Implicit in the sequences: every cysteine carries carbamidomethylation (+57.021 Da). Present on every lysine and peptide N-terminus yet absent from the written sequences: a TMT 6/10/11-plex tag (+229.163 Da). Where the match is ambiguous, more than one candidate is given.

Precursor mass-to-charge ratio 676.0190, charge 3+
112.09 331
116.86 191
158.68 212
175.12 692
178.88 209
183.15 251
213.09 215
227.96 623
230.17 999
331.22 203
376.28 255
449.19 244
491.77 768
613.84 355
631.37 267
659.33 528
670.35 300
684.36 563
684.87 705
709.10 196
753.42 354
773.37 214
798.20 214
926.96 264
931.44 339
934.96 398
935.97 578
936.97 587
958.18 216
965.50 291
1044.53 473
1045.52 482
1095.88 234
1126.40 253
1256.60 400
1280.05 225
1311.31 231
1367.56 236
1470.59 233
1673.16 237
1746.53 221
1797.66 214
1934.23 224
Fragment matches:
mz,ion
230.17,whole tag
491.77,b7 2+
684.87,b11 2+ isotope
175.12,y1
684.36,b11 2+
659.33,y5
1045.52,y9 isotope
1044.53,y9
1256.60,y11
753.42,b5-NH3
931.44,y8
112.09,imm(R-NH3)
670.35,parent-NH3 3+
965.50,b7-NH3
449.19,y3
773.37,y6
Peptide call: VGNNRPDLGTNPICNR
Confidence: 90%
Modifications: only the fixed ones
Calculated monoisotopic mass: 2025.0377 Da
Precursor error: -1.2 ppm
Neutral mass: 2025.035 Da
Residues the ladder does not order: V1-R5, P6-D7, G9-T10, P12-I13, C14-N15

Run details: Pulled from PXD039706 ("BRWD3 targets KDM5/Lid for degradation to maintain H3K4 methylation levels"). Source organism: Drosophila melanogaster. The sample: material: embryos; time: 18-24 h after egg laying; extract: anti-HA immunoprecipitation; mixed conditions: BRWD3-HA IP and Oregon-R control IP, 3 replicates each. For digestion, trypsin was used. MS2 spectra: HCD, acquired on Orbitrap Fusion.